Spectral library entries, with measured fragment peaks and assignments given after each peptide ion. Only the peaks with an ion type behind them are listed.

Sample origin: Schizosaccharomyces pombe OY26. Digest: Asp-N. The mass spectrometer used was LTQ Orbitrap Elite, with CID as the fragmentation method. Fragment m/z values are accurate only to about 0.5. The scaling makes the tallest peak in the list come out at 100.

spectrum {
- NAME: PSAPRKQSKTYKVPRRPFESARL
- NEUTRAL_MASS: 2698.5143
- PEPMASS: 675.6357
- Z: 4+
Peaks
> 637.4 20 b6
> 805.0 46 b21³⁺
> 810.5 100 y13²⁺
> 862.9 65 b15²⁺
}
Confidence: confident

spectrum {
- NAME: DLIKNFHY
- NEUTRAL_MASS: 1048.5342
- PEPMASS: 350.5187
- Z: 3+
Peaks
> 201.1 20 a2
> 229.1 9 b2
> 319.5 9 y2
> 354.8 3 y5²⁺
> 411.4 100 y6²⁺
> 468.0 3 y7²⁺
> 580.3 2 y4
}
Confidence: confident